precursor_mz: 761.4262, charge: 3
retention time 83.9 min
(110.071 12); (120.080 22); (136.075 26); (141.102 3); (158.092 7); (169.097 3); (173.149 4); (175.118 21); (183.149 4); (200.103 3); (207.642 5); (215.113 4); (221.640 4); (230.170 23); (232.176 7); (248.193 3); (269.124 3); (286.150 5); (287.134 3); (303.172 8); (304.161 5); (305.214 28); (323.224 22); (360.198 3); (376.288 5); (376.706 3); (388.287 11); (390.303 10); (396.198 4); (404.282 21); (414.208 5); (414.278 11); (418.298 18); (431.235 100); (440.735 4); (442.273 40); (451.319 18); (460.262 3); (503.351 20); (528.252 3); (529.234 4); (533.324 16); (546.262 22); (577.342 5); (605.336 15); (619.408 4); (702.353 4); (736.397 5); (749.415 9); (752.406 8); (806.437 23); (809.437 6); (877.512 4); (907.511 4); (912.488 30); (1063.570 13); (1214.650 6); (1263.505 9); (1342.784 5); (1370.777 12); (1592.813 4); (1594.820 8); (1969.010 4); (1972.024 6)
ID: (tmtpro)-IDFEK(tmtpro)EPLGVN(deam)AQGR
Confidence: 99%
Other possibilities: none
Molecular formula: C89[13C]14H166N22[15N]4O31 | Precursor error: +0.2 ppm | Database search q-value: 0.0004 | Taxon: Mus musculus | Precursor neutral mass: 2281.257 Da
Peak identities:
175.118 → y_1
360.198 → y_3
431.235 → y_4
546.262 → y_5
702.353 → y_7
912.488 → y_9
418.298 → b_1
533.324 → b_2
809.437 → b_4
1370.777 → b_6
158.092 → y_1-NH3
215.113 → y_2-NH3
414.208 → y_4-NH3
529.234 → y_5-NH3
390.303 → a_1
1342.784 → a_6
120.080 → imm F
305.214 → tag ion

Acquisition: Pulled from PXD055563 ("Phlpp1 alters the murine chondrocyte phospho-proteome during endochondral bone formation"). The analysed material came from Mus musculus. Experimental condition: material: chondrocytes; extract: total protein (unenriched); fraction: 03. Proteins were subjected to digestion with trypsin. Instrument used: Orbitrap Fusion Lumos.